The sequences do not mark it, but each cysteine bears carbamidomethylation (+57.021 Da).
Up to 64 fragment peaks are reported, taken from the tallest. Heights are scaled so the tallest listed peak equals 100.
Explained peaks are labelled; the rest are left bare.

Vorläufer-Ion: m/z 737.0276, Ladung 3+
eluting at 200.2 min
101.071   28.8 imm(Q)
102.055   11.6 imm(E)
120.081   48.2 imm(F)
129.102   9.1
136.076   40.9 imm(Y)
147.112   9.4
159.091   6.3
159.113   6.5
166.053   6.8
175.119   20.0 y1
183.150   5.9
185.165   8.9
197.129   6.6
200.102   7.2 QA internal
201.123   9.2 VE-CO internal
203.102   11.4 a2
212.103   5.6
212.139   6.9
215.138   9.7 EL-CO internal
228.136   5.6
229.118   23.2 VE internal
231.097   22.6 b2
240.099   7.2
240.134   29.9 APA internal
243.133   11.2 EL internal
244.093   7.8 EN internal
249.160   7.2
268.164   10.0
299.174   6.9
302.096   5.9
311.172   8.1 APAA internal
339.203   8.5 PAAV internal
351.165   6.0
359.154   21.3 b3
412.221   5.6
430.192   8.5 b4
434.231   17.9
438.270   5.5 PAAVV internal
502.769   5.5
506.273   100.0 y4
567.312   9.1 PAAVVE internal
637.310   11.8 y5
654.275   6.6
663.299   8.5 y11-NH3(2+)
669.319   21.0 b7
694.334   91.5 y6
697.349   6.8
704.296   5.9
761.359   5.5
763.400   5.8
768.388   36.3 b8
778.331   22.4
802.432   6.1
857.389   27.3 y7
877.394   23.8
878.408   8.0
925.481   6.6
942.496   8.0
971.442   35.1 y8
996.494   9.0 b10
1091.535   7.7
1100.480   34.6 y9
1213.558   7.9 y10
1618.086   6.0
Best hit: TEQAPAAVVELENYGMPFSR - 99%
Molecular formula: C97H149N25O32S
Intensity explained: 73%
Protein match: Succinate dehydrogenase [ubiquinone] flavoprotein subunit, mitochondrial (SDHA, P31040)
Protein positions: 143-162
Species: Homo sapiens

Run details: The origin of the sample is Homo sapiens. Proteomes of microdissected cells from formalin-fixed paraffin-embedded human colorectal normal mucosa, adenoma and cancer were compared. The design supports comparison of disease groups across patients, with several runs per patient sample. Sample details: material: colorectal tissue, microdissected cells (FFPE); clinical group: cancer. Fragmentation technique: HCD.